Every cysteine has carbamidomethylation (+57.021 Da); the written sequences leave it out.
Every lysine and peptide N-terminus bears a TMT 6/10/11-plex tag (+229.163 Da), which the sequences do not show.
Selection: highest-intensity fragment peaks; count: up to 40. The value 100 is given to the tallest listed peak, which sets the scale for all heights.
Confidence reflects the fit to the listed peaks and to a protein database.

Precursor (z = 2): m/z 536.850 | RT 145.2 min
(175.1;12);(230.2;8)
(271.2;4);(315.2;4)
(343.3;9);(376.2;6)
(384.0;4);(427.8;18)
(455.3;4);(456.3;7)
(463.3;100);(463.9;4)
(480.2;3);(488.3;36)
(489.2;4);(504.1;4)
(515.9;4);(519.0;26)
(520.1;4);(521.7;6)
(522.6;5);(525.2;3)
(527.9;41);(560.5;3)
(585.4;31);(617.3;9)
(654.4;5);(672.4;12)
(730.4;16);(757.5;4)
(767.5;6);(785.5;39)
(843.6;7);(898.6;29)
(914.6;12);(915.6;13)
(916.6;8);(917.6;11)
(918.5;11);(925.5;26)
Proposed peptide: LIESLLR (65%) or LLESLIR (25%) or ILESILR (5%)
These differ only by I and L, which have the same mass.
Precursor neutral mass: 1071.685 Da
Peak assignments for the leading candidate: y1+ 175.1; y2-NH3+ 271.2; a1+ 315.2; b1+ 343.3; b2+ 456.3; y4+ 488.3; y4+ isotope 489.2; p-H2O++ 527.9; b3+ 585.4; y5+ 617.3; b4-H2O+ 654.4; b4+ 672.4; y6+ 730.4; a5+ 757.5; b5-H2O+ 767.5; b5+ 785.5; b6+ 898.6

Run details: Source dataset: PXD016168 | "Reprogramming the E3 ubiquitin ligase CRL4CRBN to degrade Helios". Material from Homo sapiens was analysed. The sample: run type: fraction series; strain: Jurkat; material: cells; health: T-cell acute lymphoblastic leukemia cell line; time: 4 hours; tmt channels: vehicle (DMSO) x3, ALV1 1 µM, ALV2 1 µM; fraction: 1. The peptides come from proteins digested with trypsin. Acquired on Orbitrap Fusion Lumos with CID. Fragment m/z values are accurate only to about 0.5.